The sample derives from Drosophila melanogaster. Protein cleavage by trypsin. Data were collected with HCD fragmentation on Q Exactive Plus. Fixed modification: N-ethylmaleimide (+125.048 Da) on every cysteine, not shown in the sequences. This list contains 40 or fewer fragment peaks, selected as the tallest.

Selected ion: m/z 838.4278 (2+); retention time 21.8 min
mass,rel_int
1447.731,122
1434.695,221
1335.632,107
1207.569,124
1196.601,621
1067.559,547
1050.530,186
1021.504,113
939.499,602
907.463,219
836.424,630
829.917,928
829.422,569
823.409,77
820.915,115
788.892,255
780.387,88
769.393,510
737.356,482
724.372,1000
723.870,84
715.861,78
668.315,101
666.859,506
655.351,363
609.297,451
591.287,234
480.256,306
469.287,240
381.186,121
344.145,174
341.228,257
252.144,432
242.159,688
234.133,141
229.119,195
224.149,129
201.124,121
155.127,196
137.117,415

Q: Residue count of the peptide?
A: Residues: 15.

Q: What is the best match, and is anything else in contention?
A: VEDK(+8)EQVANGEQVSK(+8) (99%)

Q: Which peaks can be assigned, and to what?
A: y1-18 (137.117); y1 (155.127); a2 (201.124); y2-18 (224.149); b2 (229.119); y2 (242.159); internal DK(+8) (252.144); y3 (341.228); b3 (344.145); internal EDK(+8) (381.186); y4 (469.287); b4 (480.256); b5-18 (591.287); b5 (609.297); y6 (655.351); y12^2 (666.859); b12^2 (668.315); y13-17^2 (715.861); y13^2 (724.372); b6 (737.356); y7 (769.393); y14-17^2 (780.387); y14^2 (788.892); y8-17 (823.409); precursor-18^2 (829.422); precursor-17^2 (829.917); b7 (836.424); b8 (907.463); y9 (939.499); b9 (1021.504); y10-17 (1050.530); y10 (1067.559); y11 (1196.601); b11 (1207.569); b12 (1335.632); b13 (1434.695); y13 (1447.731)

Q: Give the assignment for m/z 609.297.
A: m/z 609.297 corresponds to b5, i.e. the first 5 residues (VEDKE), charge 1+.

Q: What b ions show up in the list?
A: b2, b3, b4, b5, b6, b7, b8, b9, b11, b12 and b13.